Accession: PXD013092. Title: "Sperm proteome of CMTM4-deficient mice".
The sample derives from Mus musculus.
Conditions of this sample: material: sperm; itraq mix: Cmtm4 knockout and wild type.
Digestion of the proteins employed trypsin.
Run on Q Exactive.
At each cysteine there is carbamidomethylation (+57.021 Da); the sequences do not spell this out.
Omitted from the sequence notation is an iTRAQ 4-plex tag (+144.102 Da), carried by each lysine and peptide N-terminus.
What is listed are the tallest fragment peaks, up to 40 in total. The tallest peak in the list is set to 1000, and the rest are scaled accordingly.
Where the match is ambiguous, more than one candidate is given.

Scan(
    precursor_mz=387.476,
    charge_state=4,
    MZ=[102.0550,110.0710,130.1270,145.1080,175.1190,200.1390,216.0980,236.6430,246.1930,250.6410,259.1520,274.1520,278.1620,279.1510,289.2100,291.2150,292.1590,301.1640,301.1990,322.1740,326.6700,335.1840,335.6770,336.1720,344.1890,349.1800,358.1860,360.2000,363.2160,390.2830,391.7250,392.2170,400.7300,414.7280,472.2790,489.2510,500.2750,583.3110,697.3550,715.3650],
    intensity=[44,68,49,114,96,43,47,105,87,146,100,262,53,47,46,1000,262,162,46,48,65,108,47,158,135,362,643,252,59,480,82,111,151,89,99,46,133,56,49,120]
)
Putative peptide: FAHTNIESLVK - high, 99%
Calculated monoisotopic mass: 1545.8759 Da
Explained intensity: 65%
Cleavages seen: 7 of 10
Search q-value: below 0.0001
Taxon: Mus musculus
Peak annotations:
y1: 291.2150
y2: 390.2830
b2: 363.2160
b3: 500.2750
b3++: 250.6410
b4++: 301.1640
b5: 715.3650
b5++: 358.1860
b6++: 414.7280
b4-H2O: 583.3110
b4-H2O++: 292.1590
b5-H2O: 697.3550
b5-H2O++: 349.1800
a3: 472.2790
int TN: 216.0980
immonium E: 102.0550
immonium H: 110.0710
intact tag: 145.1080